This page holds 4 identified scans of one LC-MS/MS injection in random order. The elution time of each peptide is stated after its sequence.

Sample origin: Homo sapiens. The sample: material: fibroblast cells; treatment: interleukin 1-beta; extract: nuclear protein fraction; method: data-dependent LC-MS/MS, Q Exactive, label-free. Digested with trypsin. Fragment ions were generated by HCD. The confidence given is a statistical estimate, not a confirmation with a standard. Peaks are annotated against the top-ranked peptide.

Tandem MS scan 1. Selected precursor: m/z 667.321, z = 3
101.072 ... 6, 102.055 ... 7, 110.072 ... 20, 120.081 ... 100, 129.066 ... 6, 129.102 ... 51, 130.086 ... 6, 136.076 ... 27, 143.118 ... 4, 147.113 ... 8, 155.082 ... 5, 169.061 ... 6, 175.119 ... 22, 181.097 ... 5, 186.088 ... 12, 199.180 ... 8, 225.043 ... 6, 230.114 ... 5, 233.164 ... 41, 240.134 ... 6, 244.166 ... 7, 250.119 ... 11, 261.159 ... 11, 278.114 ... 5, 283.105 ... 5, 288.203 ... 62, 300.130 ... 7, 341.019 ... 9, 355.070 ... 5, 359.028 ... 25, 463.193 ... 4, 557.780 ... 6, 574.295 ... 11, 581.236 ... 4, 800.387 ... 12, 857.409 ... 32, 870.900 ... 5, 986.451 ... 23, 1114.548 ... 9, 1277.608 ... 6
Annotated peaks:
mz,ion
101.072,imm Q
102.055,imm E
120.081,imm F
136.076,imm Y
155.082,int. GP
175.119,y1
186.088,int. GQ
233.164,a2
250.119,int. NY-CO
261.159,b2
278.114,int. NY
288.203,y2
300.130,int. GQN
463.193,int. GQNY
557.780,y10++
574.295,y5
800.387,y7
857.409,y8
986.451,y9
1114.548,y10
1277.608,y11
Best match: FLGQNYYKEGPEGNDIR - high
tR = 76.8 min

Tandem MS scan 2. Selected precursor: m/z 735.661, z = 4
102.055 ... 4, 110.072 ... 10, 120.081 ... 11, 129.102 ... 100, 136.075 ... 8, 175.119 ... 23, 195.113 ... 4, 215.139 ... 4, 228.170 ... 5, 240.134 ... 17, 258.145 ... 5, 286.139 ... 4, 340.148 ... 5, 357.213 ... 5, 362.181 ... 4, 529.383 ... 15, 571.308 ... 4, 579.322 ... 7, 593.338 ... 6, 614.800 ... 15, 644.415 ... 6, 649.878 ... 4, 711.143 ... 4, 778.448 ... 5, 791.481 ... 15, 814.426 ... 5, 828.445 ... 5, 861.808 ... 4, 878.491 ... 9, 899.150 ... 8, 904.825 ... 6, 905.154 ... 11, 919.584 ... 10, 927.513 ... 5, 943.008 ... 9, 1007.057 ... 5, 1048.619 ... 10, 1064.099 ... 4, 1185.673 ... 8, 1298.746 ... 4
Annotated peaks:
mz,ion
102.055,imm E
110.072,imm H
120.081,imm F
175.119,y1
228.170,b2
240.134,int. KE-H2O
258.145,int. KE
357.213,b3
529.383,y4
593.338,y9++
644.415,y5
649.878,y10++
778.448,y12++
791.481,y6
814.426,b7
861.808,y21+++
878.491,y14++
904.825,y22+++
905.154,y22+++ 13C
919.584,y7
927.513,b8
943.008,y15++
1007.057,y16++
1048.619,y8
1185.673,y9
1298.746,y10
Best match: VKEKEAELKEAEKELHEKFDLLKR - high
tR = 95.1 min

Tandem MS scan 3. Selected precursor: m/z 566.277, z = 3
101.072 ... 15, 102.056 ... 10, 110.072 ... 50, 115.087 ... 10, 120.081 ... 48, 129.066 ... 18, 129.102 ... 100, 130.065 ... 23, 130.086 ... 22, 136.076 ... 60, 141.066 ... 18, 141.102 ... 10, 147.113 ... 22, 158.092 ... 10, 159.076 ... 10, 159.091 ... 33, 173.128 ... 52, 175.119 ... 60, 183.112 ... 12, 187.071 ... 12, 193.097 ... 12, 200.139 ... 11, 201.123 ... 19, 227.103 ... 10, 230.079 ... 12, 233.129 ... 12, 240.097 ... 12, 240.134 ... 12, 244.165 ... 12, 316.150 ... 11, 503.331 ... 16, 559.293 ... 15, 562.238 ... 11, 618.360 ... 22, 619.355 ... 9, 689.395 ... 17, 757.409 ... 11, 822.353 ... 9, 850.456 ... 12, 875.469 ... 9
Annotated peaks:
mz,ion
101.072,imm Q
110.072,imm H
136.076,imm Y
158.092,y1-NH3
159.091,imm W
175.119,y1
240.097,b2
316.150,int. DTV
503.331,y4
559.293,y9-H2O++
562.238,b5
618.360,y5
689.395,y6
822.353,b7
875.469,y7
Best match: (-17.03)-QQANHPYWADTVKR - high
tR = 39.3 min

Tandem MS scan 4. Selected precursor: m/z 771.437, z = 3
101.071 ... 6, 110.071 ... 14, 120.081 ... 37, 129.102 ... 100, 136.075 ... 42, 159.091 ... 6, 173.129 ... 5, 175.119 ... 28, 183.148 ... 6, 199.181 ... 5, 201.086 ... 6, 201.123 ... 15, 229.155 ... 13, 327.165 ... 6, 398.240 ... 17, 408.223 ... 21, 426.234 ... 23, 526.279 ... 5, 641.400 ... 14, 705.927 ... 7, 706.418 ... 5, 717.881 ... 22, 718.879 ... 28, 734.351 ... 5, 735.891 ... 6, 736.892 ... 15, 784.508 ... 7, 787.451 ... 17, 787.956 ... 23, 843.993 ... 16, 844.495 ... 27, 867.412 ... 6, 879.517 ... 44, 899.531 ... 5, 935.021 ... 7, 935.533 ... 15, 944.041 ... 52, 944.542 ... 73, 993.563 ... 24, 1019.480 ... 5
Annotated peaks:
mz,ion
101.071,imm Q
136.075,imm Y
175.119,y1
201.086,int. EA
327.165,b3
398.240,a4
408.223,b4-H2O
426.234,b4
641.400,y11++
705.927,y12++
784.508,y7
787.451,y13++
787.956,y13++ 13C
843.993,y14++
844.495,y14++ 13C
879.517,y15++
899.531,y8
935.021,b16++
935.533,y16-NH3++
944.041,y16++
944.542,y16++ 13C
993.563,y17++
Best match: (-17.03)-QSKVEALYELLRDQVLGVLR - high
tR = 238.3 min